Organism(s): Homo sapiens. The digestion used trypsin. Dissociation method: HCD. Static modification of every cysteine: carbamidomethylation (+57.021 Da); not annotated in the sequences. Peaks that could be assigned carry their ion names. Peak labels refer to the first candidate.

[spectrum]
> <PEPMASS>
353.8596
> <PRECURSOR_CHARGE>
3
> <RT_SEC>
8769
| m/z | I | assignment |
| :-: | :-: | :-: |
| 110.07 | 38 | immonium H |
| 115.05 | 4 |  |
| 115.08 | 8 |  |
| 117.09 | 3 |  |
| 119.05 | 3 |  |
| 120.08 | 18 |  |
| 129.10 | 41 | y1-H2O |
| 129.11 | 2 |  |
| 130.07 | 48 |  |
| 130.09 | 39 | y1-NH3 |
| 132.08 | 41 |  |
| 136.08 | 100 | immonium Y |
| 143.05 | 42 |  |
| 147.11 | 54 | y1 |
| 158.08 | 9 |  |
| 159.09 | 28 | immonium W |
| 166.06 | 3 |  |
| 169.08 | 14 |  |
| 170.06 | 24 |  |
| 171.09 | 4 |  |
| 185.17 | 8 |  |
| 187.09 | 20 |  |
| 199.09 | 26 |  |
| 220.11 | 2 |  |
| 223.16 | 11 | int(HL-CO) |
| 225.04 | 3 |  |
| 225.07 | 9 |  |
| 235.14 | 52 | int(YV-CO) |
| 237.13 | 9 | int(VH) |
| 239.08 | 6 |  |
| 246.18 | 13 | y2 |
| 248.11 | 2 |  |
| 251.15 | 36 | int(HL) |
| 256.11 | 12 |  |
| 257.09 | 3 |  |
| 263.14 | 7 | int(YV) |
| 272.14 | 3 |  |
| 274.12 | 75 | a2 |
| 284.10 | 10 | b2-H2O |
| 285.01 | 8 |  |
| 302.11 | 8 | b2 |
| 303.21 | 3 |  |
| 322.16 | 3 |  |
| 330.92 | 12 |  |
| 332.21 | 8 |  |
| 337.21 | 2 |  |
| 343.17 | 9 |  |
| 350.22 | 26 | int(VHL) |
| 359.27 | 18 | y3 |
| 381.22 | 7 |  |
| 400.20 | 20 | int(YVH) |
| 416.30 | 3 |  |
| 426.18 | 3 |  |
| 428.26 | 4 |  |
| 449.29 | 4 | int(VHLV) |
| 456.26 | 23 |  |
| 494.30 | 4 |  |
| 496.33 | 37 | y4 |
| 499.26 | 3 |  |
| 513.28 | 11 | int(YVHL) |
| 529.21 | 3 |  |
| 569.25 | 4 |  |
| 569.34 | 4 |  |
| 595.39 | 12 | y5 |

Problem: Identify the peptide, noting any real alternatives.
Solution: DWYVHLVK, 0.99

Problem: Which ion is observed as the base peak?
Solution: m/z 136.08 is labelled immonium Y, which refers to the immonium ion of tyrosine.

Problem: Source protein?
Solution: Huntingtin (HTT, P42858), residues 2098 to 2105.

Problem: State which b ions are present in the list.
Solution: b2.

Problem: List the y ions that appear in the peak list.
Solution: y1, y2, y3, y4 and y5.